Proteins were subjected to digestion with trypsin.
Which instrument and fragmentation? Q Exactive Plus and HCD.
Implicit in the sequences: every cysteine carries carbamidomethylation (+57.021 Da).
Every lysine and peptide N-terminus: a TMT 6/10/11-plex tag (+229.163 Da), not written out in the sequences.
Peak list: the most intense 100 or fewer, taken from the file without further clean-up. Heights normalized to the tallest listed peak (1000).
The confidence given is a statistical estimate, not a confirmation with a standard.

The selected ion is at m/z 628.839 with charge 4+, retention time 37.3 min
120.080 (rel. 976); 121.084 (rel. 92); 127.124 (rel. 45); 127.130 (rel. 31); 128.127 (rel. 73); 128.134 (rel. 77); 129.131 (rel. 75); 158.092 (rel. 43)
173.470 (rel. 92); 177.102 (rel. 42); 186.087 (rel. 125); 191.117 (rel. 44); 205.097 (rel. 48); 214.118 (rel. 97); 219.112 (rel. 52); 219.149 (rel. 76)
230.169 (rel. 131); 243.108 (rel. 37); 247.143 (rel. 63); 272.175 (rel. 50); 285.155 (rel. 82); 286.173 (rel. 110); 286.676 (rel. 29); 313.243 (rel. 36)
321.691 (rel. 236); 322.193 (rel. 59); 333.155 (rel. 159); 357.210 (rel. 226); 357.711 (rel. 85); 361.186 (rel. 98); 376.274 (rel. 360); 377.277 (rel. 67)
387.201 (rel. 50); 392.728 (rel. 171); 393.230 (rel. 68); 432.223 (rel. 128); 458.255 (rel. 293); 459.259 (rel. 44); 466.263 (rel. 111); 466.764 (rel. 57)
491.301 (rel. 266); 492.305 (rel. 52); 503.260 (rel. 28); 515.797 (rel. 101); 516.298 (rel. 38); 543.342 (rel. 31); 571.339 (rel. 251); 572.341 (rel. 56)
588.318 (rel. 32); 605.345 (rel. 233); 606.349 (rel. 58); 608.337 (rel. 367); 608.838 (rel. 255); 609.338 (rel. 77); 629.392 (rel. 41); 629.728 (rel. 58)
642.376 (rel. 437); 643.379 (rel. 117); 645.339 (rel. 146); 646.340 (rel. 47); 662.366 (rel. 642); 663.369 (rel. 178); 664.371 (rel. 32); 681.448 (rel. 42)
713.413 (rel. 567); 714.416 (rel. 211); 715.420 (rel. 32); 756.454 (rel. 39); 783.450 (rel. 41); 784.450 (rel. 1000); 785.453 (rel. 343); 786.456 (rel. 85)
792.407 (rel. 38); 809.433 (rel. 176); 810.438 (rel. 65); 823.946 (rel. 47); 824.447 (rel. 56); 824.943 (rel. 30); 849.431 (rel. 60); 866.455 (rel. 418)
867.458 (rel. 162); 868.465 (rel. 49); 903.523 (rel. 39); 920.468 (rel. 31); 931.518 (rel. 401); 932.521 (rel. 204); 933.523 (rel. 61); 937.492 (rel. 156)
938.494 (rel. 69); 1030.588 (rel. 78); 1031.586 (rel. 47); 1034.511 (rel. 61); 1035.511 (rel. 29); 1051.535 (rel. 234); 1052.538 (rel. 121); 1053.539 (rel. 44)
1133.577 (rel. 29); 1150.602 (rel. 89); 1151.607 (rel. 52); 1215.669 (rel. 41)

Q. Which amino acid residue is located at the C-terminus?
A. Lysine, written K.

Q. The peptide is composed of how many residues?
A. A total of 20 residues.

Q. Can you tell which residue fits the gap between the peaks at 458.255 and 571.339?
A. The separation is 113.084, consistent with leucine or isoleucine (L/I) at residue mass 113.084.

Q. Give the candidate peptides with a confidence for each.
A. NNLAAAFVNAFVNAGFGNDK [almost certain]

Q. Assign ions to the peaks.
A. 120.080 [imm. F]; 121.084 [imm. F 13C]; 127.124 [tag reporter]; 127.130 [tag reporter]; 128.127 [tag reporter]; 128.134 [tag reporter]; 129.131 [tag reporter]; 158.092 [internal-NA-CO]; 177.102 [internal-GF-CO]; 186.087 [internal-NA]; 191.117 [internal-AF-CO]; 205.097 [internal-GF]; 214.118 [internal-VN]; 219.112 [internal-AF]; 219.149 [internal-FV-CO]; 230.169 [whole tag]; 243.108 [internal-NAG]; 247.143 [internal-FV]; 285.155 [internal-VNA]; 333.155 [internal-NAF]; 361.186 [internal-FVN]; 376.274 [y1]; 377.277 [y1 13C]; 432.223 [internal-AFVN]; 458.255 [b2]; 459.259 [b2 13C]; 491.301 [y2]; 492.305 [y2 13C]; 543.342 [a3]; 571.339 [b3]; 572.341 [b3 13C]; 588.318 [y3-NH3]; 605.345 [y3]; 606.349 [y3 13C]; 642.376 [b4]; 643.379 [b4 13C]; 645.339 [y4-NH3]; 646.340 [y4-NH3 13C]; 662.366 [y4]; 663.369 [y4 13C]; 664.371 [y4 13C2]; 713.413 [b5]; 714.416 [b5 13C]; 715.420 [b5 13C2]; 756.454 [a6]; 784.450 [b6]; 785.453 [b6 13C]; 786.456 [b6 13C2]; 792.407 [y5-NH3]; 809.433 [y5]; 810.438 [y5 13C]; 849.431 [y6-NH3]; 866.455 [y6]; 867.458 [y6 13C]; 868.465 [y6 13C2]; 903.523 [a7]; 920.468 [y7-NH3]; 931.518 [b7]; 932.521 [b7 13C]; 933.523 [b7 13C2]; 937.492 [y7]; 938.494 [y7 13C]; 1030.588 [b8]; 1031.586 [b8 13C]; 1034.511 [y8-NH3]; 1035.511 [y8-NH3 13C]; 1051.535 [y8]; 1052.538 [y8 13C]; 1053.539 [y8 13C2]; 1133.577 [y9-NH3]; 1150.602 [y9]; 1151.607 [y9 13C]; 1215.669 [b10]